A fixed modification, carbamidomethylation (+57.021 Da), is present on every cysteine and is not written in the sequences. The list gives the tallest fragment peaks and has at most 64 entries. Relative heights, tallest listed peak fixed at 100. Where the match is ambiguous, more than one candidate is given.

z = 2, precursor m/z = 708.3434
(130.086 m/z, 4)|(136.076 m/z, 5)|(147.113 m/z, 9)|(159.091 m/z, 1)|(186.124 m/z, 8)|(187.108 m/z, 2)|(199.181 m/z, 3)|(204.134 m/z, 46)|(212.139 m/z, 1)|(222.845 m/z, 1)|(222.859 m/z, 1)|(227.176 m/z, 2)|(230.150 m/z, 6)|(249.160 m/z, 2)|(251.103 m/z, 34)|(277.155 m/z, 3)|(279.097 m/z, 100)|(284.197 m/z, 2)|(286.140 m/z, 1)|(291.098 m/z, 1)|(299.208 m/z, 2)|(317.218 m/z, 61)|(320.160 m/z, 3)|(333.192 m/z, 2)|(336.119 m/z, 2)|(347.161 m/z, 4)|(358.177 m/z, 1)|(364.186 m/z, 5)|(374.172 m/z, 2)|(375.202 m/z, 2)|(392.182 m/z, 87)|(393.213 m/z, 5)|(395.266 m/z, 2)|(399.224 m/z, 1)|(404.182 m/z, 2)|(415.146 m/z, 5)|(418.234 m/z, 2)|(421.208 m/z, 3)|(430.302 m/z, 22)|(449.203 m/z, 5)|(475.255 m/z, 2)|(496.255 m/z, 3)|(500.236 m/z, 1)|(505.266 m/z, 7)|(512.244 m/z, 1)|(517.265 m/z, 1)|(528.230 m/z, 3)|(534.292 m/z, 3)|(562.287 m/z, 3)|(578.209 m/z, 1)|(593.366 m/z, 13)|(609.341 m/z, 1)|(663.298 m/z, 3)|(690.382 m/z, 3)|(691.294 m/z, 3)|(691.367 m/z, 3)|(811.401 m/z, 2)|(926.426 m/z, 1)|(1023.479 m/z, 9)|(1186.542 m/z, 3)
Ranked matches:
#1 TKYPDSDLYWK (prob. 75%)
#2 TKYPDSDIYWK (prob. 15%)
Leucine and isoleucine cannot be told apart here.
Precursor neutral mass: 1414.672 Da
What each peak is, assuming the first: y1 at 147.113; y2 at 333.192; y3 at 496.255; y4 at 609.341; y6 at 811.401; y7 at 926.426; y8 at 1023.479; y8++ at 512.244; y9 at 1186.542; b2 at 230.150; b3 at 393.213; b7++ at 404.182; y1-NH3 at 130.086; b2-H2O at 212.139; b3-H2O at 375.202; imm Y at 136.076; imm W at 159.091

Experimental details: The specimen is from Cajanus cajan. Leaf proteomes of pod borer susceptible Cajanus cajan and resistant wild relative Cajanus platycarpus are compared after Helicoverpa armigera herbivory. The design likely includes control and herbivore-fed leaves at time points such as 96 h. Sample conditions: material: leaf. Digestion protease: trypsin. Instrument of acquisition: Q Exactive HF.